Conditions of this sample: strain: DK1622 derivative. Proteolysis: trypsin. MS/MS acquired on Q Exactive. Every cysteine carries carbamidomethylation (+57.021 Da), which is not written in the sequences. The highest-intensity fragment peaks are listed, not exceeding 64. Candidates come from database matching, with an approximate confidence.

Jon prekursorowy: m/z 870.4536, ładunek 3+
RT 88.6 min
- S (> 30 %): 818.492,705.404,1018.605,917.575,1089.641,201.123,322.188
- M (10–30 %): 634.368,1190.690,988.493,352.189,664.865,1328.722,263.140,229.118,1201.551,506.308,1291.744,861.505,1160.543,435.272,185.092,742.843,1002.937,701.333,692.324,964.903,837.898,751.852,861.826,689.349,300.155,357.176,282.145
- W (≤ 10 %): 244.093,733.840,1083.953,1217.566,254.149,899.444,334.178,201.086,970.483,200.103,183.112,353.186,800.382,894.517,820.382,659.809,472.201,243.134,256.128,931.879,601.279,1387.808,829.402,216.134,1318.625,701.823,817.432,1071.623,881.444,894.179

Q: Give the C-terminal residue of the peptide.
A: Arginine (R)

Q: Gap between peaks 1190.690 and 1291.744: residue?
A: The two peaks differ by 101.054; this matches threonine (T), residue mass 101.048.

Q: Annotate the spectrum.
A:
322.188: y(2)
435.272: y(3)
506.308: y(4)
634.368: y(5)
705.404: y(6)
818.492: y(7)
1018.605: y(9)
1089.641: y(10)
1190.690: y(11)
1291.744: y(12)
229.118: b(2)
300.155: b(3)
352.189: b(7)(2+)
988.493: b(10)
1160.543: b(12)
1217.566: b(13)
659.809: b(14)(2+)
1071.623: y(10)-H2O
282.145: b(3)-H2O
800.382: b(8)-H2O
899.444: b(9)-H2O
970.483: b(10)-H2O
701.333: b(15)-H2O(2+)
701.823: b(15)-NH3(2+)
751.852: b(16)-H2O(2+)
837.898: b(18)-H2O(2+)
201.123: a(2)
200.103: internal-AQ
216.134: internal-SK
244.093: internal-AGD

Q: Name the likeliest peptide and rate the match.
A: EVASKTSDVAGDGTTTATVLAQAIFR
Estimated probability: 99%
Next best: nothing close

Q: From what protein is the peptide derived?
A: Chaperonin GroEL 2 (groEL2, Q1D2S1), residues 75 to 100.

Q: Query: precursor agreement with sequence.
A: m/z calculated: 870.4521. Resulting error: +1.7 ppm.

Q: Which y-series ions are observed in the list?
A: y2, y3, y4, y5, y6, y7, y9, y10, y11 and y12.